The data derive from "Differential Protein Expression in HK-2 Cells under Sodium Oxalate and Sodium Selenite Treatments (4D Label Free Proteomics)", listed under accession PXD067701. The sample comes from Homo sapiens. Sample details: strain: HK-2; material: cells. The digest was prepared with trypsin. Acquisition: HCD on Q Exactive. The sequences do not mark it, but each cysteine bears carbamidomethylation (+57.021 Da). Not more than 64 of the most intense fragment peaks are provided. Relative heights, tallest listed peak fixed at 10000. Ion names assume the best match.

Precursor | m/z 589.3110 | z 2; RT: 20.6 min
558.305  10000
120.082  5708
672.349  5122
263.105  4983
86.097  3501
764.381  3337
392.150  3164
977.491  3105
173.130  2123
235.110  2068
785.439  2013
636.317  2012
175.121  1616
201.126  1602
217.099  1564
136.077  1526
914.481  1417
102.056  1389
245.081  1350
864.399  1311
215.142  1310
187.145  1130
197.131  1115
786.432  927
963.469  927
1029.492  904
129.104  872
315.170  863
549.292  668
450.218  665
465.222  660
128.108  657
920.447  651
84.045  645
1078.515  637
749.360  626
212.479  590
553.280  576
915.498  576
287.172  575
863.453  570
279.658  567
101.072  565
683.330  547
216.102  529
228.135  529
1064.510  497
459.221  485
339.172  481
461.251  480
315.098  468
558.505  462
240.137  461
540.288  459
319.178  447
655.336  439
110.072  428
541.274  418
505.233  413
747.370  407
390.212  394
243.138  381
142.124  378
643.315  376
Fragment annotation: y1 (175.121), y3 (319.178), y4 (450.218), y5 (549.292), y6 (636.317), y7 (764.381), y8 (863.453), y10 (977.491), b2 (201.126), b4 (315.170), b3-H2O (240.137), a2 (173.130), internal TGG (216.102), Q-NH3 immonium (84.045), Q immonium (101.072)
Top candidate: VTGGVQSVMGSR
Assignment confidence: secure
Modifications: none; Formula: C47H84N16O17S; Mass error: +13.0 ppm; Bonds covered: 8 of 11; Measured neutral mass: 1176.607 Da; Peptide ends: one end was not made by the enzyme; Stretches of unproven order: V1-T2, G10-S11